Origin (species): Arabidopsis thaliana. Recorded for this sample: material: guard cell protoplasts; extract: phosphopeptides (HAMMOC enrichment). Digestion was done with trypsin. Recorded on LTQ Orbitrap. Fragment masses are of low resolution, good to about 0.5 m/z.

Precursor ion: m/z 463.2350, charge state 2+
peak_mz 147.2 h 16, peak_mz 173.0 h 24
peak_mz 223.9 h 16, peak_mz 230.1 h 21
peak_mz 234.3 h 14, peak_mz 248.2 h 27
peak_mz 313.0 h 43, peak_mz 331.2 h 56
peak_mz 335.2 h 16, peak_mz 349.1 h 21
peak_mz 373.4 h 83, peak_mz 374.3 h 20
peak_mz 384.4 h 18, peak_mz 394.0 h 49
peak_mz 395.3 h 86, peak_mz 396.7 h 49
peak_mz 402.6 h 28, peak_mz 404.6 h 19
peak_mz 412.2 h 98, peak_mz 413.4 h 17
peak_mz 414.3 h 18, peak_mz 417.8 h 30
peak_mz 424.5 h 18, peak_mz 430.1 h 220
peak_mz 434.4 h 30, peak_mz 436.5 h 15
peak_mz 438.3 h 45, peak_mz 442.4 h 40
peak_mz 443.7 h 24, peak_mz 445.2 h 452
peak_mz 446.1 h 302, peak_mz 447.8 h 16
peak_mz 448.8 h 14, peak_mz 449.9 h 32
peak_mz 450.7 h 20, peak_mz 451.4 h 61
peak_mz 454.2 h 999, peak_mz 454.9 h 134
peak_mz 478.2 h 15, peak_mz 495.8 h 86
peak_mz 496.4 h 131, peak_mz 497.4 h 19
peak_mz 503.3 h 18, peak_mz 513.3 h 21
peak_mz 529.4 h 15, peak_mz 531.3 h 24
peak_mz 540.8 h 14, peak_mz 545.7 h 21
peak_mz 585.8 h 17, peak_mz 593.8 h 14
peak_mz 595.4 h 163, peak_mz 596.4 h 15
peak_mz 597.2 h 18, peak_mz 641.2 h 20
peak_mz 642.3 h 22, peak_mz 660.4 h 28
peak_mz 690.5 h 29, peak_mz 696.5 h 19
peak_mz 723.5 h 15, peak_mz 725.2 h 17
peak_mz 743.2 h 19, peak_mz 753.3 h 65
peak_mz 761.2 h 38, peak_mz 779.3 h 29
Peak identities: 331.2 y2 | 430.1 y3 | 753.3 y6 | 173.0 b2 | 230.1 b3 | 496.4 b5 | 595.4 b6 | 412.2 y3-18 | 454.2 prec-18^2+ | 596.4 b6 isotope
Call: TAGVS(+79.97)VRR
Posterior probability: 50%
Runners-up: ITSQFDSK - 5%
Observed mass: 924.455 Da